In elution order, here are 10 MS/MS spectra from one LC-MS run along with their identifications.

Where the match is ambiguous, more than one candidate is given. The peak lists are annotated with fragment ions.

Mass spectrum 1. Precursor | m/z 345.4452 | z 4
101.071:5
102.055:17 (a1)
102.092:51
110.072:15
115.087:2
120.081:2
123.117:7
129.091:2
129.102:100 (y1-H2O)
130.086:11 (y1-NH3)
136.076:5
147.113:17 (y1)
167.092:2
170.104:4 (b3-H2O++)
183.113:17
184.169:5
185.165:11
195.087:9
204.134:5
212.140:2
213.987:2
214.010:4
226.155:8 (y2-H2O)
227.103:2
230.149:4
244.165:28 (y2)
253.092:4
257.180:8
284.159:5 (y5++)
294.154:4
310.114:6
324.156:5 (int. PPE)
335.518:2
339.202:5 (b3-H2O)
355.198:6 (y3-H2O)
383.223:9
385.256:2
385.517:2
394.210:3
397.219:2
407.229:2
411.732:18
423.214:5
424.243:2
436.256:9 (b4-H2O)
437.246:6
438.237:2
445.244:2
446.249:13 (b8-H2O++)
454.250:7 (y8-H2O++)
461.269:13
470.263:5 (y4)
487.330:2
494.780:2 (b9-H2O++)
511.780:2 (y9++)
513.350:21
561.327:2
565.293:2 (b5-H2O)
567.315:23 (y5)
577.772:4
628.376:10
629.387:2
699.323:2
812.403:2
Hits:
1. EVKPETKPPEPK - strong
Chemical formula: C62H103N15O20
Calculated monoisotopic mass: 1377.7504 Da
Order not fixed by the main ion series: E1-K3, P4-K7, P9-E10

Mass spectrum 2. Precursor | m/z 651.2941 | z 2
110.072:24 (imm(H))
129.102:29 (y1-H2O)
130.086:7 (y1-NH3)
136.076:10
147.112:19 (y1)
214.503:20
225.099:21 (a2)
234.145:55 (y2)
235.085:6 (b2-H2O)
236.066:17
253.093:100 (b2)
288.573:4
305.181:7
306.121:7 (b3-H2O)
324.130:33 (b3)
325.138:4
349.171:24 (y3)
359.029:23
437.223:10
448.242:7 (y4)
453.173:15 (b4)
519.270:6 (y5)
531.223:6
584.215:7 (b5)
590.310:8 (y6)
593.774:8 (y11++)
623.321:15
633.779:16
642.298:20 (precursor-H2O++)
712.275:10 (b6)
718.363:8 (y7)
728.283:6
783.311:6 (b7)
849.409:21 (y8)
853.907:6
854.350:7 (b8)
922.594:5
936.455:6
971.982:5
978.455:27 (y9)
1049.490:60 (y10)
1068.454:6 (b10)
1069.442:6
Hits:
1. DHAEMQAAVDSK - very strong
Chemical formula: C52H84N16O21S
Calculated monoisotopic mass: 1300.5718 Da
Order not fixed by the main ion series: none

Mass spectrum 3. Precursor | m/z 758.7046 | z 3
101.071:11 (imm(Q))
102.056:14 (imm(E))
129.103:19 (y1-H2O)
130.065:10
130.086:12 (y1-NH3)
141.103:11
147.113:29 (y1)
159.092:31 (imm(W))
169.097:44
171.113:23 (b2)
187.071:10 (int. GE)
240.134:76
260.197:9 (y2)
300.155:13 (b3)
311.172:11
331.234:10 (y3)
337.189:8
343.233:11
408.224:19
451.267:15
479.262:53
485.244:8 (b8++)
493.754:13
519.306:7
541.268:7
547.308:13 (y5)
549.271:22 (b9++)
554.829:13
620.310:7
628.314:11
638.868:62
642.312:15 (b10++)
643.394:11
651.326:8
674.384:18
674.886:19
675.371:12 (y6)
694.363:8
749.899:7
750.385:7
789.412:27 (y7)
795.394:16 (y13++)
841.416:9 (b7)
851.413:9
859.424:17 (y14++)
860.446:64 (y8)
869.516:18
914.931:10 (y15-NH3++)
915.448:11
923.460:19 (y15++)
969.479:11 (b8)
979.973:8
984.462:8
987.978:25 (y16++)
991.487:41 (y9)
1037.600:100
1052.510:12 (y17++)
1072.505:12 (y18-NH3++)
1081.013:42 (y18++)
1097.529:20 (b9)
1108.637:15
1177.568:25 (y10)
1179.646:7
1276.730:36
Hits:
1. LGEEQQRQQWMANQSEALK - very strong
Chemical formula: C95H152N30O33S
Calculated monoisotopic mass: 2273.0859 Da
Order not fixed by the main ion series: S15-E16

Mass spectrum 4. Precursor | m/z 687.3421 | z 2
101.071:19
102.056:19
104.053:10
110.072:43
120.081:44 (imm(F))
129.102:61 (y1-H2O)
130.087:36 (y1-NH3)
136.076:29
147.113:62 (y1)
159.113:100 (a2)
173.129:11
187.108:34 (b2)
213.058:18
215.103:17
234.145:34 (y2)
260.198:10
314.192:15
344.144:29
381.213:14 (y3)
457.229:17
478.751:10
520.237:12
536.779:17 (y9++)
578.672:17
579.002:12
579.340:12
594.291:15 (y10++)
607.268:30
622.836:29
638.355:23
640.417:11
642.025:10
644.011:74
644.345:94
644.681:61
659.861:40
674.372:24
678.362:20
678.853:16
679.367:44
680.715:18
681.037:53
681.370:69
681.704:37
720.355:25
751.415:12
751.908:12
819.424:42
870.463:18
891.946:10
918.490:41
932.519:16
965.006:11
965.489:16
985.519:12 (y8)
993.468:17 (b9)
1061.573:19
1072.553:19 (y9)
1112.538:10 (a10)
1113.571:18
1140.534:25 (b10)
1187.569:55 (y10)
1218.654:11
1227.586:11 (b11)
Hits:
1. SVDSDFRSVFSK - very strong
Chemical formula: C60H92N16O21
Calculated monoisotopic mass: 1372.6623 Da
Order not fixed by the main ion series: S1-V2, D5-V9

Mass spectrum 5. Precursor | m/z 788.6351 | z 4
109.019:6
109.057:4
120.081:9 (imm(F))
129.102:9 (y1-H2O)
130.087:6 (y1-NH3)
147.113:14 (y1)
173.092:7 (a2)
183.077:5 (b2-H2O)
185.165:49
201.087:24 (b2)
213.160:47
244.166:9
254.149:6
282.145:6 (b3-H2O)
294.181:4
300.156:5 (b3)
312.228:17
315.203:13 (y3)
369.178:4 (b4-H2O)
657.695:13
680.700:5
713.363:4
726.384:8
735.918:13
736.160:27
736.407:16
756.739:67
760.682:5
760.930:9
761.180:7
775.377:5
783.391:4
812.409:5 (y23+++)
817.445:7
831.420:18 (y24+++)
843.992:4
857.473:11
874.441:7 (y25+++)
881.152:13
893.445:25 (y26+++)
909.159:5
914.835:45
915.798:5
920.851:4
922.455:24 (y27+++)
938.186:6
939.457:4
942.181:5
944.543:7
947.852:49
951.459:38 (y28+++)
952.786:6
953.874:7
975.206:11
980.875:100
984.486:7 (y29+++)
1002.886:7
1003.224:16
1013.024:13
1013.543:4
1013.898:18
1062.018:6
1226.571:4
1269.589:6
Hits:
1. EAVSSGEGGSVSVRMAETVSARQPEGMFPAK - strong
Chemical formula: C131H215N39O47S2
Calculated monoisotopic mass: 3150.5074 Da
Order not fixed by the main ion series: E1-A2, G9-F28, P29-A30

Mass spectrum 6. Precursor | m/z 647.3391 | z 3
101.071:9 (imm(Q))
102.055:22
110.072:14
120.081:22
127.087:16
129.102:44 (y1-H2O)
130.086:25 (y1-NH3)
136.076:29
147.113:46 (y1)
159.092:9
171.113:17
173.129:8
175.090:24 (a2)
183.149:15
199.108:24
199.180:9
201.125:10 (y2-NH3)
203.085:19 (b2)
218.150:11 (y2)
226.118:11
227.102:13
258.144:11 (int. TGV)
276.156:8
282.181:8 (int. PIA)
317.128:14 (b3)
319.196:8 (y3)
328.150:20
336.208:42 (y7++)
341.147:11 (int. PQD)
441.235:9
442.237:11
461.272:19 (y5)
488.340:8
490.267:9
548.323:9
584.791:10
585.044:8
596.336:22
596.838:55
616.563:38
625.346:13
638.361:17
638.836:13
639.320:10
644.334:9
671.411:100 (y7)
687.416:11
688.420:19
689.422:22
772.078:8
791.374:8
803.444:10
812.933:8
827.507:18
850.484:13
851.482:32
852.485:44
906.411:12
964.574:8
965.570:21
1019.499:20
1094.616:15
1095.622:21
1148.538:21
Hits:
1. AMNPQDLQNTGVPIAATAK - strong
Chemical formula: C82H138N24O28S
Calculated monoisotopic mass: 1938.9833 Da
Order not fixed by the main ion series: A1-M2, P4-V12, P13-I14

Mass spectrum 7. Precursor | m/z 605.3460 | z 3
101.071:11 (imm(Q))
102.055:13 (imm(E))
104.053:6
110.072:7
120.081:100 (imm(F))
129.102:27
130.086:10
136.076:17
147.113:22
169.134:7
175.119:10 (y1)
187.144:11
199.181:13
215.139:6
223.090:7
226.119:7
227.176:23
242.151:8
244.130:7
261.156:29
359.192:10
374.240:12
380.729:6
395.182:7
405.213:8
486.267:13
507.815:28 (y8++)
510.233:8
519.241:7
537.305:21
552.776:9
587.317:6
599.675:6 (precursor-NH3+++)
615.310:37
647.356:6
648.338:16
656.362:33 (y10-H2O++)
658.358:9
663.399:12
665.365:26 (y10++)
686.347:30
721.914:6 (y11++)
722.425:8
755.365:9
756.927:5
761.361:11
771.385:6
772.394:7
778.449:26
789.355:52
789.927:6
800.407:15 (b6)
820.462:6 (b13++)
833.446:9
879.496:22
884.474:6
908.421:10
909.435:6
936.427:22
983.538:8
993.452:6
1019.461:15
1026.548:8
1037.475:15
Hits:
1. SQRLWEPLRVVFQR - strong
Chemical formula: C83H132N26O20
Calculated monoisotopic mass: 1813.0111 Da
Order not fixed by the main ion series: S1-R3, W5-E6, P7-Q13
Likely interfering peptide: RSIEEACFTLQYLNK/3 at m/z 605.64, with y1 147.113, y2 261.156, y3 374.240, b4 486.267, y4 537.305, b5 615.310, b6 686.347, y6 778.449, b7 789.355, y7 879.496, b8 936.427, b9 1037.475

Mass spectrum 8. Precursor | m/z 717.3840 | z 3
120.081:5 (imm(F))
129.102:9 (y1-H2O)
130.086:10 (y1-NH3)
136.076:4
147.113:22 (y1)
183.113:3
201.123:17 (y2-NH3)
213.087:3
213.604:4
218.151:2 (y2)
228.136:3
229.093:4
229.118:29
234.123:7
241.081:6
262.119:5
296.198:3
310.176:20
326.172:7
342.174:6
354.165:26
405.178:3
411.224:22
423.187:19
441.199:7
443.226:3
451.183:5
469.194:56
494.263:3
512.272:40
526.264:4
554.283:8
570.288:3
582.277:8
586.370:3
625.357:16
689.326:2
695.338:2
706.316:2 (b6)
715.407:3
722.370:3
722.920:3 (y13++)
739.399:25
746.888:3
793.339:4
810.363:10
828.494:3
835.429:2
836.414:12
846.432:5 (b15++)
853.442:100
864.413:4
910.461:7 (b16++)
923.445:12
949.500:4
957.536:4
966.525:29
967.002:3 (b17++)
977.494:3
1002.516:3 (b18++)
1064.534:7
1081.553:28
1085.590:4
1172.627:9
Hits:
1. RADTFDLQRIGFAAEQLAK - strong
Chemical formula: C95H152N28O29
Calculated monoisotopic mass: 2149.1280 Da
Order not fixed by the main ion series: R1-D6, L7-E15

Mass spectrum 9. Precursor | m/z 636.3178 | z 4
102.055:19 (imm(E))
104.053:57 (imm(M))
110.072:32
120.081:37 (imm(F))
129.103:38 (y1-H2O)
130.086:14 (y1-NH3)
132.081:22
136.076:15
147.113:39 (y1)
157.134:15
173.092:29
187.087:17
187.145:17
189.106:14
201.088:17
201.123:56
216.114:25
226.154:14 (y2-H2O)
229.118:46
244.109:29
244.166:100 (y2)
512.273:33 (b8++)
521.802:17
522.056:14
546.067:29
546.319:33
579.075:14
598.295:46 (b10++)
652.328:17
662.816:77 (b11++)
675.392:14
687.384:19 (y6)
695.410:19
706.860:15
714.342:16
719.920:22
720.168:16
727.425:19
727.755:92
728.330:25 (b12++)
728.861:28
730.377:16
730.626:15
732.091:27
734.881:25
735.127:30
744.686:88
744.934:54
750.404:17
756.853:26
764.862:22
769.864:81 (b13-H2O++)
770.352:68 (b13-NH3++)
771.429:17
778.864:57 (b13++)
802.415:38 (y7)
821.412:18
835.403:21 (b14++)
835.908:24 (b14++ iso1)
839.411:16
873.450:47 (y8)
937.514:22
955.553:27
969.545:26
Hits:
1. FSTRRFLDGDEMTLADCNLLPK - strong
Chemical formula: C110H176N30O35S2
Calculated monoisotopic mass: 2541.2356 Da
Order not fixed by the main ion series: F1-D8, G9-D10, C17-L20

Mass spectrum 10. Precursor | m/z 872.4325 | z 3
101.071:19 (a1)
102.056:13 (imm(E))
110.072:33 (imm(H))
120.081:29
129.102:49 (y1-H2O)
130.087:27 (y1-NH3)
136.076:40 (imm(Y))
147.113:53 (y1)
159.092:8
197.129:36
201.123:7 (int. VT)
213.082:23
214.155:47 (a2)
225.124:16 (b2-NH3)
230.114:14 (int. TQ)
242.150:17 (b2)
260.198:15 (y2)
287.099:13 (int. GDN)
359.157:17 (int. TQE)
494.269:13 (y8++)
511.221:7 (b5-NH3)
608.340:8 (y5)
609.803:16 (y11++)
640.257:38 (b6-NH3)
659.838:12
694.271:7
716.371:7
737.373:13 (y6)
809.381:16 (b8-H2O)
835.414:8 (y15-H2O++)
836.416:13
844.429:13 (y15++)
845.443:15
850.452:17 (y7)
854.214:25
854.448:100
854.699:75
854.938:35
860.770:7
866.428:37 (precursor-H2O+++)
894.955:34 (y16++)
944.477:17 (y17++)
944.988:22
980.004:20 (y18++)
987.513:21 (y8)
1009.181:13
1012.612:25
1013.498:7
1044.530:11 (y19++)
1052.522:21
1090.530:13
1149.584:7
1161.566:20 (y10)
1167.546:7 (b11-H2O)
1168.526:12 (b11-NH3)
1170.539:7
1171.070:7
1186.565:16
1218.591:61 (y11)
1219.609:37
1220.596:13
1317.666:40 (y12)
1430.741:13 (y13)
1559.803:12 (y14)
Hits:
1. QLGDNEAVTQEIVGCAHLENYALK - very strong
Chemical formula: C112H179N31O39S
Calculated monoisotopic mass: 2614.2697 Da
Order not fixed by the main ion series: Q1-L2, G3-N5, C15-A16, N20-A22

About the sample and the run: The sample under study is from Mus musculus. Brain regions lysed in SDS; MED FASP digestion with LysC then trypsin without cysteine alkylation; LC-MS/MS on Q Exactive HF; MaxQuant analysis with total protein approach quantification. Conditions of this sample: strain: C57BL/10J; extract: SDS lysate, MED FASP LysC and trypsin digest. The peptides result from digestion with trypsin. Mass spectrometer Q Exactive HF, fragmentation HCD.